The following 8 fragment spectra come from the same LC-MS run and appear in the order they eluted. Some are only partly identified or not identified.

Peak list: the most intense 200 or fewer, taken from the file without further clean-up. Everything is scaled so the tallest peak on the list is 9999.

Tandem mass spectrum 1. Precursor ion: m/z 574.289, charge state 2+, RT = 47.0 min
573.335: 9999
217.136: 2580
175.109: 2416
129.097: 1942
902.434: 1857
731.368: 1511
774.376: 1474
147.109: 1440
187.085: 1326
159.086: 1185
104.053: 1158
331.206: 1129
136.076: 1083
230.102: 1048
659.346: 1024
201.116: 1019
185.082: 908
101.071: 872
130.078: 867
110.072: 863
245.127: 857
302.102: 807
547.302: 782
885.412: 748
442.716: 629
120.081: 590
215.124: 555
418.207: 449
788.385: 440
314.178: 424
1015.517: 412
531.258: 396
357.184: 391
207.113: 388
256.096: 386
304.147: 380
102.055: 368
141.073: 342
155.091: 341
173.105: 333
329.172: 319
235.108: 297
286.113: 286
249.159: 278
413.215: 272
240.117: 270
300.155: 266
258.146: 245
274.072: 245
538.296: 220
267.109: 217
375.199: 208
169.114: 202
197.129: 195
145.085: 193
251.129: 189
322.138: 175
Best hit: MLQDLQNER via the M+1 peak (0.90)
Cleavages seen: 5 of 8
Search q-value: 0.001
Source protein: Early endosome antigen 1 (EEA1, A0A8V0YKN1)
Precursor neutral mass: 1146.563 Da (M+1 peak)
Order not shown by the fragments: L5-Q6, N7-R9
Peak identities: y3 = 418.207 | y5 = 659.346 | y6 = 774.376 | y7 = 902.434 | y8 = 1015.517 | y7-NH3 = 885.412 | y7-H2O^2 = 442.716 | a2 = 217.136 | imm Q = 101.071 | imm E = 102.055 | imm M = 104.053

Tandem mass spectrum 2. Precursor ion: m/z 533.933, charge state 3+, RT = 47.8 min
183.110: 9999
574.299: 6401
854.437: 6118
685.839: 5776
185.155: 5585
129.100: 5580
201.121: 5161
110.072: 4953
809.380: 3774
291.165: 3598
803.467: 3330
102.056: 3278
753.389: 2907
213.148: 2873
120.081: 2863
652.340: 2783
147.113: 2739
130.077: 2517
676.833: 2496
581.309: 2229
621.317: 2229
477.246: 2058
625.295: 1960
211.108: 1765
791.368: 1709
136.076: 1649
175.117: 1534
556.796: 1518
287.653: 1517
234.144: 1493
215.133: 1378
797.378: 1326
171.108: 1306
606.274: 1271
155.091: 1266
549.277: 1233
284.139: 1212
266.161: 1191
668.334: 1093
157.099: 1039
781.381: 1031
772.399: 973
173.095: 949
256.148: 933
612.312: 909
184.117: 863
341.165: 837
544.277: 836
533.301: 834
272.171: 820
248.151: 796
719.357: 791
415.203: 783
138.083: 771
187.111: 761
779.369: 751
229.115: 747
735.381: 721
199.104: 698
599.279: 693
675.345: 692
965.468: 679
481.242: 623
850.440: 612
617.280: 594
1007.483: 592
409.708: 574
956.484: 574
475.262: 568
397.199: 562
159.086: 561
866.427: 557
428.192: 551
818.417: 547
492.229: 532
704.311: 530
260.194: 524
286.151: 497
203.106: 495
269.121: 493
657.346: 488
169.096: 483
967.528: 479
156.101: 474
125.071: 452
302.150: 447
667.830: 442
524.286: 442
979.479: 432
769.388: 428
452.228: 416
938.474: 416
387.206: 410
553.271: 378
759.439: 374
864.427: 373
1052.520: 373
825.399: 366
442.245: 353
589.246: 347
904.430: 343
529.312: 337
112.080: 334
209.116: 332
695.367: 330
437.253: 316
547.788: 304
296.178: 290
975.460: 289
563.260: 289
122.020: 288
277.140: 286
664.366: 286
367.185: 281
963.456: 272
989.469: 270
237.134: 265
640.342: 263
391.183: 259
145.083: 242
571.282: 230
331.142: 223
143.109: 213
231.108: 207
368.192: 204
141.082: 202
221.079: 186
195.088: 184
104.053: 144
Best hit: EVEERPSPTPWGSK via the M+1 peak (0.99)
Cleavages seen: 11 of 13
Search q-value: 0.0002
Precursor neutral mass: 1598.777 Da (M+1 peak)
Order not shown by the fragments: E1-V2, P6-S7
Peak identities: y1 = 147.113 | y2 = 234.144 | y3 = 291.165 | y4 = 477.246 | y5 = 574.299 | y5^2 = 287.653 | y6 = 675.345 | y7 = 772.399 | y9 = 956.484 | y10^2 = 556.796 | y11^2 = 621.317 | y12^2 = 685.839 | y9-H2O = 938.474 | y10-H2O^2 = 547.788 | y11-H2O^2 = 612.312 | y12-H2O^2 = 676.833 | b2-H2O = 211.108 | b5-H2O = 625.295 | b7-H2O = 809.380 | b9-H2O = 1007.483 | a1 = 102.056 | a2 = 201.121 | internal WGS = 331.142 | internal PWGS = 428.192

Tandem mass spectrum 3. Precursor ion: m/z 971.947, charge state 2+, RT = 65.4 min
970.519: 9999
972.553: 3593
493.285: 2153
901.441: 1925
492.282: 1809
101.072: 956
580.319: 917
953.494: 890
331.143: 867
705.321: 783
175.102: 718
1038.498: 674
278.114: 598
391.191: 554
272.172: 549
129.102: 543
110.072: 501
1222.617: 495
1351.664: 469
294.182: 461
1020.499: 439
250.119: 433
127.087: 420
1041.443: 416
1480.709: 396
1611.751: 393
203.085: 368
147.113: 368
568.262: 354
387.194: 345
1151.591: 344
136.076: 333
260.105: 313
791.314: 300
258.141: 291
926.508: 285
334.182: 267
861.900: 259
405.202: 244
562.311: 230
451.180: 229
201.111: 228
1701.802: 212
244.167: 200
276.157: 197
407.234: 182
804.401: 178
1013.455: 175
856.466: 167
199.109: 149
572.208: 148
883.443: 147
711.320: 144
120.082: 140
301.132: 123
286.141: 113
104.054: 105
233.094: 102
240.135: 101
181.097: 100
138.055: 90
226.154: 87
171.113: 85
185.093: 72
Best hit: AMQMEEALHPVHYEEK via the M+1 peak (0.99)
Cleavages seen: 14 of 15
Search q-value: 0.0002
Precursor neutral mass: 1941.879 Da (M+1 peak)
Order not shown by the fragments: A1-M2
Peak identities: y1 = 147.113 | y2 = 276.157 | y3 = 405.202 | y4 = 568.262 | y5 = 705.321 | y6 = 804.401 | y7 = 901.441 | y8 = 1038.498 | y9 = 1151.591 | y10 = 1222.617 | y11 = 1351.664 | y12 = 1480.709 | y13 = 1611.751 | b2 = 203.085 | b3 = 331.143 | b7 = 791.314 | b9 = 1041.443 | y1-H2O = 129.102 | y2-H2O = 258.141 | y3-H2O = 387.194 | y7-H2O = 883.443 | y8-H2O = 1020.499 | y14-NH3^2 = 861.900 | a9 = 1013.455 | internal MQ = 260.105 | internal HY = 301.132 | imm Q = 101.072 | imm M = 104.054 | imm H = 110.072 | imm Y = 136.076

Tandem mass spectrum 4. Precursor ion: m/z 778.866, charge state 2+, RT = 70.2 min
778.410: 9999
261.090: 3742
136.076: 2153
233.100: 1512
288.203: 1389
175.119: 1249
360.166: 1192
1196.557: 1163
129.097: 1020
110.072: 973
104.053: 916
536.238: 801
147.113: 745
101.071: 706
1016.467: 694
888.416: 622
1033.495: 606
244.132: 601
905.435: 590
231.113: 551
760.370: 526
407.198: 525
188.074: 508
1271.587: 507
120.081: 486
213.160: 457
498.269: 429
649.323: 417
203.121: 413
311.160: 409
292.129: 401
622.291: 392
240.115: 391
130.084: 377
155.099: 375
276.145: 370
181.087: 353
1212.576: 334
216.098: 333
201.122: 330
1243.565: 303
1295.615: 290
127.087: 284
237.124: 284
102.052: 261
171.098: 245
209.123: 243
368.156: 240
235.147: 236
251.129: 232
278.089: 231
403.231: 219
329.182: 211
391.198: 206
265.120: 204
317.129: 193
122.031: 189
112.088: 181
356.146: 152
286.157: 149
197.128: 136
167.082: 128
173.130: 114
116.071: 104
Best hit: MEVYQQQIEMEK via the M+1 peak (0.90)
Cleavages seen: 8 of 11
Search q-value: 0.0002
Source protein: Microtubule actin crosslinking factor 1 (MACF1, A0A8V0Z4R2)
Precursor neutral mass: 1555.717 Da (M+1 peak)
Order not shown by the fragments: M1-E2, M10-E11
Peak identities: y1 = 147.113 | y3 = 407.198 | y4 = 536.238 | y5 = 649.323 | y7 = 905.435 | y8 = 1033.495 | y9 = 1196.557 | y10 = 1295.615 | b2 = 261.090 | b3 = 360.166 | y1-NH3 = 130.084 | y7-NH3 = 888.416 | y8-NH3 = 1016.467 | internal YQ = 292.129 | internal VYQ = 391.198 | internal QQQI = 498.269 | imm Q = 101.071 | imm M = 104.053 | imm Y = 136.076

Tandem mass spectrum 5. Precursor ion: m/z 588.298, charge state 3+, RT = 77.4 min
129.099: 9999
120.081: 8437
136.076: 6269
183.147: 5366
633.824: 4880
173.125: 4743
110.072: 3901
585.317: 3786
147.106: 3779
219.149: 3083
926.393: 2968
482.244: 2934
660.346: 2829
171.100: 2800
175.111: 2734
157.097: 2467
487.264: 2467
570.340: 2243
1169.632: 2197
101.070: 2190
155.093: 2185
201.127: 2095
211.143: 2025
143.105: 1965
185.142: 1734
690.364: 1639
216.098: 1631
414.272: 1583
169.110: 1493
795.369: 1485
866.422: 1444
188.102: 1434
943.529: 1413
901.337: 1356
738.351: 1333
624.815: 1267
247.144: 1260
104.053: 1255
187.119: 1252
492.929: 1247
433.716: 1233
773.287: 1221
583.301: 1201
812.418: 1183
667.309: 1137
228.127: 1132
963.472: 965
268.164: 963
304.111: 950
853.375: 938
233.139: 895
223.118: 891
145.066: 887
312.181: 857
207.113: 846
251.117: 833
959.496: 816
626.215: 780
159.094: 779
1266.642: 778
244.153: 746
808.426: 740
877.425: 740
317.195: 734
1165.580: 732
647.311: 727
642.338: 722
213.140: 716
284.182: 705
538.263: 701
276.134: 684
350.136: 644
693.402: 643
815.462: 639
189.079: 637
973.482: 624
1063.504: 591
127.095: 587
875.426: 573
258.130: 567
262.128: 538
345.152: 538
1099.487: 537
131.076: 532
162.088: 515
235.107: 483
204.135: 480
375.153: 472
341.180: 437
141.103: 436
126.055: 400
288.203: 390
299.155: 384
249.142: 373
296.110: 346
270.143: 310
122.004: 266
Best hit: GVSSFN[Deamidated]PEQEAQALRK via the M+1 peak (0.20) / GVSSFNPEQEAQALRK via the M+2 peak (0.10)
Precursor neutral mass: 1761.872 Da (M+1 peak)
Peak identities (first sequence): y7 = 815.462 | y8 = 943.529 | y10 = 1169.632 | y10^2 = 585.317 | b2 = 157.097 | y11-H2O = 1266.642 | y11-H2O^2 = 633.824 | imm Q = 101.070 | imm F = 120.081

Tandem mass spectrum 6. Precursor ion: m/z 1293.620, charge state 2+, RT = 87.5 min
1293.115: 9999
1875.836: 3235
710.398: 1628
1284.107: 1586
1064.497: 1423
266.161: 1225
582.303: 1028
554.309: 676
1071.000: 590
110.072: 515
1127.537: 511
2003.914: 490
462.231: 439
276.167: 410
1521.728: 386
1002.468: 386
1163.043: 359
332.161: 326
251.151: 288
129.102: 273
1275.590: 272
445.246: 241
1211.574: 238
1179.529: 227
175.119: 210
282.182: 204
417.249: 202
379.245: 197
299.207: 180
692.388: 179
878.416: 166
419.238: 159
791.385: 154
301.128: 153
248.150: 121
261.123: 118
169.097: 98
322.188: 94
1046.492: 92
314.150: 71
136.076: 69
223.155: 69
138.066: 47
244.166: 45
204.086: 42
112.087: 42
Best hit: YPALHKPENQDIDWSSIEGETR via the M+1 peak (0.99)
Cleavages seen: 13 of 21
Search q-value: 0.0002
Source protein: Lymphocyte cytosolic protein 1 (LCP1, A0A8V0XLM7)
Precursor neutral mass: 2585.225 Da (M+1 peak)
Order not shown by the fragments: P7-I12, S16-E18, G19-E20
Peak identities: y1 = 175.119 | y2 = 276.167 | y4 = 462.231 | y7 = 791.385 | y8 = 878.416 | y9 = 1064.497 | y10 = 1179.529 | y16 = 1875.836 | y17 = 2003.914 | y17^2 = 1002.468 | y18^2 = 1071.000 | y19^2 = 1127.537 | y20^2 = 1163.043 | y21^2 = 1211.574 | b2 = 261.123 | b3 = 332.161 | b4 = 445.246 | b5 = 582.303 | b6 = 710.398 | b13 = 1521.728 | y9-H2O = 1046.492 | b3-H2O = 314.150 | b6-H2O = 692.388 | a4 = 417.249 | a5 = 554.309 | parent-H2O^2 = 1284.107 | parent^2 = 1293.115 | internal PA = 169.097 | internal LH-CO = 223.155 | internal LH = 251.151 | internal HK = 266.161 | internal PAL = 282.182 | internal ALH = 322.188 | internal LHK = 379.245 | internal PALH = 419.238 | imm H = 110.072 | imm R-NH3 = 112.087 | imm Y = 136.076

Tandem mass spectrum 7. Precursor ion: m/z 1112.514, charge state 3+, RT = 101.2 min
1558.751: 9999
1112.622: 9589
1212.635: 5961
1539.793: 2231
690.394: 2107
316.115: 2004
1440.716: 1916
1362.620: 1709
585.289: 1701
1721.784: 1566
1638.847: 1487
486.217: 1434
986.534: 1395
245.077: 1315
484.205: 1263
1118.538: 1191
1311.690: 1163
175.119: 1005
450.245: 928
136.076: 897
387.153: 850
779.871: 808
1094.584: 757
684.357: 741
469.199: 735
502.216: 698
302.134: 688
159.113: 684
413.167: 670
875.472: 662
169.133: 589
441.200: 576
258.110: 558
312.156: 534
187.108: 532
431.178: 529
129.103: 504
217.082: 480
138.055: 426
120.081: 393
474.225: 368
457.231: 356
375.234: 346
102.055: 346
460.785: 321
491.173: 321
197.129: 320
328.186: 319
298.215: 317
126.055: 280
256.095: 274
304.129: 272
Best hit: EDAPIGSSVM[Oxidation]TVSAYDEDEGRDGEIRYSIR via the M+2 peak (0.55)
Precursor neutral mass: 3334.520 Da (M+2 peak)
Peak identities: y1 = 175.119 | y3 = 375.234 | b2 = 245.077 | b3 = 316.115 | b4 = 413.167 | a1 = 102.055 | a2 = 217.082 | imm Y = 136.076

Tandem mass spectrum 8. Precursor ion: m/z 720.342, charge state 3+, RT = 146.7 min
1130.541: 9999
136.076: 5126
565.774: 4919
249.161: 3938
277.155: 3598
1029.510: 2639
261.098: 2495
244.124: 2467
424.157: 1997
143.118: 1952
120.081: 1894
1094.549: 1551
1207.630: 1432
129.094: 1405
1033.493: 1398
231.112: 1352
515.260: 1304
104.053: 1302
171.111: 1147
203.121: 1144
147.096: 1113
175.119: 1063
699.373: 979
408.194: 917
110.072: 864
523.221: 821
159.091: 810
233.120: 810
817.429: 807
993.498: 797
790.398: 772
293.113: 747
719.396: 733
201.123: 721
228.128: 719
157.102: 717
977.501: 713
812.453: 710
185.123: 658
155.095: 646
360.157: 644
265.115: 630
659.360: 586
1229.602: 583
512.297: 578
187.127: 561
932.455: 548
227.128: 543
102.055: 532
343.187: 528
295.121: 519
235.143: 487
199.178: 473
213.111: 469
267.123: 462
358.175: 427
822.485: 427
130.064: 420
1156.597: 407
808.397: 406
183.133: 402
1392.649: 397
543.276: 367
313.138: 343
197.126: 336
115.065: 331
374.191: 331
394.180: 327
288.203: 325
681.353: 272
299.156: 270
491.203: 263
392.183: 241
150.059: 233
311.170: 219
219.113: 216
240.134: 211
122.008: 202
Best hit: LYMVMEYVPGGEMFSHLR (0.99)
Cleavages seen: 11 of 17
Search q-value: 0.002
Source protein: cAMP-dependent protein kinase (PRKACB, R4GIN8)
Precursor neutral mass: 2158.004 Da
Order not shown by the fragments: L1-Y2, V4-E6, G10-E12, S15-H16
Peak identities: y1 = 175.119 | y2 = 288.203 | y4 = 512.297 | y5 = 659.360 | y6 = 790.398 | y9 = 1033.493 | y10 = 1130.541 | y10^2 = 565.774 | y11 = 1229.602 | y12 = 1392.649 | b2 = 277.155 | b3 = 408.194 | a2 = 249.161 | internal VP = 197.126 | internal EY = 293.113 | internal VPGG = 311.170 | internal VME = 360.157 | internal EYV = 392.183 | internal YMV = 394.180 | internal MVME = 491.203 | internal VMEY = 523.221 | imm E = 102.055 | imm M = 104.053 | imm H = 110.072 | imm F = 120.081 | imm Y = 136.076

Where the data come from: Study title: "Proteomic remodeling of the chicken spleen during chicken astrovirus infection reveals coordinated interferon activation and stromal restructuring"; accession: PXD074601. The sample is from Gallus gallus. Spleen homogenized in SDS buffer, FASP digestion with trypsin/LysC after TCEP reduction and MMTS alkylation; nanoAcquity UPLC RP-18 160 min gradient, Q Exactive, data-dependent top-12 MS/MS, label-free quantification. Sample conditions: strain: specific-pathogen-free White Leghorn; material: spleen; time: 4 days post-infection. The digest was prepared with trypsin. Mass spectrometer used: Q Exactive.